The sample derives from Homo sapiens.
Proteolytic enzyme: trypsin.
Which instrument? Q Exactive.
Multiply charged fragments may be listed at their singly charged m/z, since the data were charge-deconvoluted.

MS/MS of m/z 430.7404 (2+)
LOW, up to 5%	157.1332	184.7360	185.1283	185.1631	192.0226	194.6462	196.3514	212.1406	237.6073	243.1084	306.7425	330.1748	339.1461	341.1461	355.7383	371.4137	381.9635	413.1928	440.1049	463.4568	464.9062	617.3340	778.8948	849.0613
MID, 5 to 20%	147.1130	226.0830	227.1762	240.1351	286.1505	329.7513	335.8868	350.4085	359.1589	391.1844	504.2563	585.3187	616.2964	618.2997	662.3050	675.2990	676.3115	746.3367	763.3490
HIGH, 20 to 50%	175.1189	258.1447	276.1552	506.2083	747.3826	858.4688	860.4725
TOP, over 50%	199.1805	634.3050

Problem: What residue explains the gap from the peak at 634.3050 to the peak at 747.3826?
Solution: The gap equals 113.0776 and corresponds to leucine or isoleucine (L/I), which has a residue mass of 113.0841.

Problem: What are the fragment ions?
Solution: 147.1130 y1; 199.1805 a2; 227.1762 b2; 258.1447 y2-18; 276.1552 y2; 359.1589 internal KDD; 391.1844 y3; 506.2083 y4; 585.3187 b5; 616.2964 y5-18; 634.3050 y5; 747.3826 y6; 860.4725 p

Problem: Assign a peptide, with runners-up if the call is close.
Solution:
  LIKDDEK 0.99

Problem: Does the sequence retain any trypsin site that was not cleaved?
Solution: missed=1; after K3.

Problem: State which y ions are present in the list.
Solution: y1, y2, y3, y4, y5 and y6.